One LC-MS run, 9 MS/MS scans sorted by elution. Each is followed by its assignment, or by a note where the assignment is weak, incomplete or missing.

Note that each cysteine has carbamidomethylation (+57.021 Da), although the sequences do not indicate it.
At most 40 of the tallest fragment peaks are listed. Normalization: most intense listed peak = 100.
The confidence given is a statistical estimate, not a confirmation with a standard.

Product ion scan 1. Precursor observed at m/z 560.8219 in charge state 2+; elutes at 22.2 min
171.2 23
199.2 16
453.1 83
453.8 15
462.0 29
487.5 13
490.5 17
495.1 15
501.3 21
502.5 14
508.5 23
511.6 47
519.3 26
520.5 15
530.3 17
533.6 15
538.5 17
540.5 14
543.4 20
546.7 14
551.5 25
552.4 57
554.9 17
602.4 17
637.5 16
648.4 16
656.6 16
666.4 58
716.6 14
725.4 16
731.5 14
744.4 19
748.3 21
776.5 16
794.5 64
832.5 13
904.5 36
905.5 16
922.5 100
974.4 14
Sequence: VVQKFTEAAK [99%]
Matched peaks: 171.2 = a2, 199.2 = b2, 462.0 = y8++, 501.3 = y5-H2O, 511.6 = y9++, 519.3 = y5, 602.4 = b5, 666.4 = y6, 776.5 = y7-H2O, 794.5 = y7, 832.5 = b7, 922.5 = y8

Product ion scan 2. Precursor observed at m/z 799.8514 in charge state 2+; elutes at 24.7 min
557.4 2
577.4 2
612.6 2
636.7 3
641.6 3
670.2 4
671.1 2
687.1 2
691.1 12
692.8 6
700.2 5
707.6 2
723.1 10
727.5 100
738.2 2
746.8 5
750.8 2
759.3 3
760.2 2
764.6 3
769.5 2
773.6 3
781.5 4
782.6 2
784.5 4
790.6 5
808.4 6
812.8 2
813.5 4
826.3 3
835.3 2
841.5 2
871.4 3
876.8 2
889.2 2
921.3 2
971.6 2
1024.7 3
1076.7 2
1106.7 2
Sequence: no peptide assigned

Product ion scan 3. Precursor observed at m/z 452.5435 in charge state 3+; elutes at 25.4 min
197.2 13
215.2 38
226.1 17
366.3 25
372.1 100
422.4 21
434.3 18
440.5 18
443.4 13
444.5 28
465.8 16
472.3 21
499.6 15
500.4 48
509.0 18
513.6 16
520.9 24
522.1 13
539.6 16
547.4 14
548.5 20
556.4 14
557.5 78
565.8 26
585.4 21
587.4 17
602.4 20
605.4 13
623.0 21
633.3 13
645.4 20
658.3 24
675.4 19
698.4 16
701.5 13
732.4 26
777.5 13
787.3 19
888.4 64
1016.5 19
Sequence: EIPQTEWHCR [95%]
Matched peaks: 215.2 = a2, 372.1 = y8+++, 472.3 = y3, 509.0 = y7++, 557.5 = y8++, 658.3 = y4, 698.4 = b6, 787.3 = y5, 888.4 = y6, 1016.5 = y7

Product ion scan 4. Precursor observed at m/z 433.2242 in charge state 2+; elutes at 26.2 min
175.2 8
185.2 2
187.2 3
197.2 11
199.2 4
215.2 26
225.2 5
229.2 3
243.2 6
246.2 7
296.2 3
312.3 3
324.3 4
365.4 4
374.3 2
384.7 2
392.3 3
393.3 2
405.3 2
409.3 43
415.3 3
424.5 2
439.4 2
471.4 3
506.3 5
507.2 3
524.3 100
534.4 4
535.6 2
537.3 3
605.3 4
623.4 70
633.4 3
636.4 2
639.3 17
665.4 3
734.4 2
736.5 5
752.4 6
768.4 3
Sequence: ELVDSFR [95%]
Matched peaks: 175.2 = y1, 215.2 = a2, 225.2 = b2-H2O, 243.2 = b2, 312.3 = y5++, 324.3 = b3-H2O, 392.3 = y3-NH3, 409.3 = y3, 506.3 = y4-H2O, 524.3 = y4, 605.3 = y5-H2O, 623.4 = y5, 736.5 = y6

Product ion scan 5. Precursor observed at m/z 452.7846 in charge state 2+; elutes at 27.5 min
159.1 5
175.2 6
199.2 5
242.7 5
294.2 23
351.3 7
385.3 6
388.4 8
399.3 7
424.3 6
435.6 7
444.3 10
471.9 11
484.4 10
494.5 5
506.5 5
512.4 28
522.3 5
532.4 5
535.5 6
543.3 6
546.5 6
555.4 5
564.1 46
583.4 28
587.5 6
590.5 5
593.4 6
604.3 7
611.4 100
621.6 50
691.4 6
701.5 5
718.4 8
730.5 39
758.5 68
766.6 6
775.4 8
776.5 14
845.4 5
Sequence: LREIVFK [45%] or other [55%]
Matched peaks: 294.2 = y2, 399.3 = b3, 484.4 = a4, 494.5 = b4-H2O, 506.5 = y4, 512.4 = b4, 583.4 = a5, 593.4 = b5-H2O, 611.4 = b5, 730.5 = a6, 758.5 = b6

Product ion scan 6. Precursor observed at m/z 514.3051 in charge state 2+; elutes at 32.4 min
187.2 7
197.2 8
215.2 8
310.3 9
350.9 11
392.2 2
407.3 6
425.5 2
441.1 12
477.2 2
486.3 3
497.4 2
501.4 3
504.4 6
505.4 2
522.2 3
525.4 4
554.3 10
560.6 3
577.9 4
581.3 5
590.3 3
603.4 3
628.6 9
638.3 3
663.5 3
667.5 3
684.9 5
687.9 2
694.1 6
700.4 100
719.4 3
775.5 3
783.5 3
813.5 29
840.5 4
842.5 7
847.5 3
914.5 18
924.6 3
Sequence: ITIPVDEIK [90%]
Matched peaks: 187.2 = a2, 197.2 = b2-H2O, 215.2 = b2, 310.3 = b3-H2O, 350.9 = y6++, 486.3 = y4-H2O, 504.4 = y4, 603.4 = y5, 700.4 = y6, 813.5 = y7, 914.5 = y8

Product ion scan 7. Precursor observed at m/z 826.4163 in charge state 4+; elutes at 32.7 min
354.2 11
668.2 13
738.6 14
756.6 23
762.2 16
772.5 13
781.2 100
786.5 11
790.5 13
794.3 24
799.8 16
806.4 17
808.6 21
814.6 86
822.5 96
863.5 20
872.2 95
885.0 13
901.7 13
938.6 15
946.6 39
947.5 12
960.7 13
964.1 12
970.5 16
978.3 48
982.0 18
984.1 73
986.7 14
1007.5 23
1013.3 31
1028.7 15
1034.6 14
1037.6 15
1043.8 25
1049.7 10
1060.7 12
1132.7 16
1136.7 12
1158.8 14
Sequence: (+42.01)-SHSPSLPDRPRLELDPEMSETERLEAIR [95%]
Matched peaks: 354.2 = b3, 762.2 = y19+++, 781.2 = y13++, 814.6 = b14++, 863.5 = b8, 872.2 = b15++, 885.0 = y22+++, 901.7 = b23+++, 970.5 = y8-NH3, 984.1 = y25+++, 1013.3 = y26+++, 1043.8 = b27+++, 1158.8 = b20++

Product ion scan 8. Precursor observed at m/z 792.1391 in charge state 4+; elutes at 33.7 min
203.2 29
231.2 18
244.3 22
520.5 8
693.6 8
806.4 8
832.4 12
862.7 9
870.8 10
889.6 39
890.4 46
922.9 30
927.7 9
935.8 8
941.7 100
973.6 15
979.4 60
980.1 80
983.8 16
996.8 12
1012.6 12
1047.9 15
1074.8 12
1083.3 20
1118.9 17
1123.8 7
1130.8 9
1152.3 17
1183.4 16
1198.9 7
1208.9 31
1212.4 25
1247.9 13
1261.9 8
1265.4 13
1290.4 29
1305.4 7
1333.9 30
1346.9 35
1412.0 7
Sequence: MVLGVGDEEAAKLEERYHQNGFGDLYPK [98%]
Matched peaks: 203.2 = a2, 231.2 = b2, 244.3 = y2, 520.5 = y4, 832.4 = y21+++, 862.7 = y14++, 870.8 = y22+++, 889.6 = y23+++, 922.9 = y24+++, 941.7 = y25+++, 979.4 = y26+++, 983.8 = y16++, 1012.6 = y27+++, 1047.9 = y17++, 1083.3 = y18++, 1118.9 = y19++, 1183.4 = y20++, 1247.9 = y21++, 1305.4 = y22++, 1333.9 = y23++, 1412.0 = y25++

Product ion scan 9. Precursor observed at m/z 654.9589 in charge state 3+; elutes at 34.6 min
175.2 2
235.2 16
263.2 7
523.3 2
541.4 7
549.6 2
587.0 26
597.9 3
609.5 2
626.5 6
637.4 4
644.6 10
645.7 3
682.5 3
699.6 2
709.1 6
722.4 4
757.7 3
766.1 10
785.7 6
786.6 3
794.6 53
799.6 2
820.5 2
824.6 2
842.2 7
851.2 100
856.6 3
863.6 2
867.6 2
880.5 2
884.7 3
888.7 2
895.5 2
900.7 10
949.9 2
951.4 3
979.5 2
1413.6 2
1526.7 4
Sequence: YVLGNEDGFMDEFRDR [98%]
Matched peaks: 175.2 = y1, 235.2 = a2, 263.2 = b2, 587.0 = y9++, 644.6 = y10++, 709.1 = y11++, 722.4 = y5, 766.1 = y12++, 794.6 = y13++, 851.2 = y14++, 900.7 = y15++, 951.4 = y7-NH3

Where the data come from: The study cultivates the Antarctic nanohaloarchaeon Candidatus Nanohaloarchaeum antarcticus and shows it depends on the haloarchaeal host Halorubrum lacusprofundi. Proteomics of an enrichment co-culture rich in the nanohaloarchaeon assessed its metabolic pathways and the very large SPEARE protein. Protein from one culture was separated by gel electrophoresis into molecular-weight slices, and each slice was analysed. Sample conditions: run type: fraction series; organism: Candidatus Nanohaloarchaeum antarcticus with Halorubrum lacusprofundi (enrichment co-culture); material: cells (whole cell protein extract); extract: SDS-PAGE gel slice, in-gel trypsin digest; fraction: gel slice 52-95 kDa. Proteins were proteolysed with trypsin. MS used: Orbitrap Fusion Lumos. Fragment masses are of low resolution, good to about 0.5 m/z.